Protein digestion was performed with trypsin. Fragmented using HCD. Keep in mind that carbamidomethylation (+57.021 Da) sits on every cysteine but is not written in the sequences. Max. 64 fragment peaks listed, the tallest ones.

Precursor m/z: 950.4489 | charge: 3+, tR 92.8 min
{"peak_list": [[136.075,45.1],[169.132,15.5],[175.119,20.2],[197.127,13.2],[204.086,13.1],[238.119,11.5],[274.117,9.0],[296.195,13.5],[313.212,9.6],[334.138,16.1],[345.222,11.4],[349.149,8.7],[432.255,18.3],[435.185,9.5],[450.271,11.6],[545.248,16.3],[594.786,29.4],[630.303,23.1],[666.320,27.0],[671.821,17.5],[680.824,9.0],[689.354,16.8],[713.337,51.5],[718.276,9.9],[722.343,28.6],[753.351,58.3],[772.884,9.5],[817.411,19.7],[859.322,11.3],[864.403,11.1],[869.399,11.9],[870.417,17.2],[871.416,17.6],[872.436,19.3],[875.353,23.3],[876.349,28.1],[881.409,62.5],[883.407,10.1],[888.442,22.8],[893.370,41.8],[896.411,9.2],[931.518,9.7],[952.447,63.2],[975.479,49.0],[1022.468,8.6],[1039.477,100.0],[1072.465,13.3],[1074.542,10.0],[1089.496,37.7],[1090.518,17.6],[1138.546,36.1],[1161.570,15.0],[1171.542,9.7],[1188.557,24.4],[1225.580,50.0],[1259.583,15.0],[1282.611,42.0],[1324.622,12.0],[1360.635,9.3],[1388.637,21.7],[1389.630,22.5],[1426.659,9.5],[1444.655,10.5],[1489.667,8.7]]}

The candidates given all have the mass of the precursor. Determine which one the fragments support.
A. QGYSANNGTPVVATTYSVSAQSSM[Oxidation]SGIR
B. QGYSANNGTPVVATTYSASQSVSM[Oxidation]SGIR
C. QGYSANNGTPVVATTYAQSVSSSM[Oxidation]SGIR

QGYSANNGTPVVATTYSVSAQSSM[Oxidation]SGIR, choice A.

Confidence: 0.99
Fragment ions:
| m/z | ion |
|---|---|
| 175.119 | y1 |
| 345.222 | y3 |
| 432.255 | y4 |
| 666.320 | y6 |
| 753.351 | y7 |
| 881.409 | y8 |
| 952.447 | y9 |
| 1039.477 | y10 |
| 1138.546 | y11 |
| 1225.580 | y12 |
| 1388.637 | y13 |
| 349.149 | b3 |
| 893.370 | b9 |
| 1089.496 | b11 |
| 1188.557 | b12 |
| 1259.583 | b13 |
| 1360.635 | b14 |
| 689.354 | y7-CH4SO |
| 817.411 | y8-CH4SO |
| 888.442 | y9-CH4SO |
| 975.479 | y10-CH4SO |
| 1074.542 | y11-CH4SO |
| 718.276 | b7-NH3 |
| 875.353 | b9-H2O |
| 876.349 | b9-NH3 |
| 1072.465 | b11-NH3 |
| 1444.655 | b15-NH3 |
| 169.132 | internal PV-CO |
| 197.127 | internal PV |
| 296.195 | internal PVV |
| 136.075 | immonium Y |
| 1389.630 | y13 13C |